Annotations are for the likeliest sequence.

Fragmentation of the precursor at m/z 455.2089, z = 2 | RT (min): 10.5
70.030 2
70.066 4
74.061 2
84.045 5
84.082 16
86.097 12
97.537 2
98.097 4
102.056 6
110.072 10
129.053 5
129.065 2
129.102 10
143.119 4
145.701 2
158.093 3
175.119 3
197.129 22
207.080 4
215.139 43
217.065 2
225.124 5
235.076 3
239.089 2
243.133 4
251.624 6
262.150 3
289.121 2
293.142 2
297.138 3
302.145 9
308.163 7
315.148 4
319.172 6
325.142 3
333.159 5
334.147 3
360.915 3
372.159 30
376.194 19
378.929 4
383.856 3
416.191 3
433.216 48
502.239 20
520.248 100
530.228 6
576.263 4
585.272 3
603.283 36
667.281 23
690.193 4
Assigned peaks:
ion	m/z
y1 +R	175.12
y2 +S	262.15
y3 +G	319.17
y4 +G	376.19
y5 +G	433.22
y6 +S	520.25
y7 +M[Oxidation]	667.28
y7++	334.15
b2 +EI	243.13
y1-NH3	158.09
y3-NH3	302.15
y5-NH3	416.19
y6-H2O	502.24
y6-H2O++	251.62
y7-CH4SO	603.28
y7-H2O++	325.14
b2-H2O	225.12
b3-H2O	372.16
a1	102.06
a2	215.14
int M[Oxidation]S-CO	207.08
int M[Oxidation]S-H2O	217.07
int M[Oxidation]S	235.08
immonium E-H2O	84.05
immonium L/I	86.10
Peptide candidates:
1. EIM[Oxidation]SGGGSR (99%)
Mods: oxidation on M3 | Elemental formula: C34H60N12O15S | Share of listed intensity explained: 74% | Source protein: Eukaryotic translation initiation factor 4 gamma 3 (EIF4G3, O43432) | Residues: 157-165 | Species: Homo sapiens

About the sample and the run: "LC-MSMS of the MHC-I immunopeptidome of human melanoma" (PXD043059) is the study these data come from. Sample organism: Homo sapiens. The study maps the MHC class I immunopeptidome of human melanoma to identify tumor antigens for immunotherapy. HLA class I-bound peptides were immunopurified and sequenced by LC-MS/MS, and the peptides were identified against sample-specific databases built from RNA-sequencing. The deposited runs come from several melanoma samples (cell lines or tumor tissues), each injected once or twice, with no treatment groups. Experimental condition: extract: MHC class I immunoprecipitated peptides. Which protease was used? None; the peptides were measured undigested. For these measurements the instrument was orbitrap.